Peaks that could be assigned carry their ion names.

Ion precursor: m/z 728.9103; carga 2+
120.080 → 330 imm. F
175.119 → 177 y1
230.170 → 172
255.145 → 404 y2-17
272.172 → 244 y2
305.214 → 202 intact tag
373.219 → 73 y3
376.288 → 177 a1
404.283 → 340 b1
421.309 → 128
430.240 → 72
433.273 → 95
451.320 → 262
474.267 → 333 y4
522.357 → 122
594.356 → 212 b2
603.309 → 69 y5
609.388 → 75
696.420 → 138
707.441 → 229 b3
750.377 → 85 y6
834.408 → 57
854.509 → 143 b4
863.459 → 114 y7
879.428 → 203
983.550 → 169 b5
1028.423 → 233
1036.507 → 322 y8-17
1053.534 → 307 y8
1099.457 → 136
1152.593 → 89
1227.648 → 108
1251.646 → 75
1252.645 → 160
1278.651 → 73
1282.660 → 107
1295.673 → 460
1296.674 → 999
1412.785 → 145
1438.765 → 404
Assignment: [TMTpro]-VW[Trp->Kynurenin]LFETTPR (90%)
Error: +1.0 ppm; Explained intensity: 48%; Bonds covered: 8 of 8; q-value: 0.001; From protein: Lysophospholipid acyltransferase 5 (Lpcat3, Q91V01)

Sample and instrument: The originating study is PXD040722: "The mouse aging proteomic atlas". The sample under study is from Mus musculus. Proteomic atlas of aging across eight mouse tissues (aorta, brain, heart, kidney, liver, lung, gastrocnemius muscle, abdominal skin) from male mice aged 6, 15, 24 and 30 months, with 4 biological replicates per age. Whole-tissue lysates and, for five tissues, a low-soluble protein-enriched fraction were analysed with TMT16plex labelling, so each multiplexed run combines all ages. Experimental condition: strain: C57BL/6J; genotype: wild type; mixed in run: ages 6, 15, 24 and 30 months. enzyme=trypsin. The mass spectrometer was Orbitrap Fusion Lumos.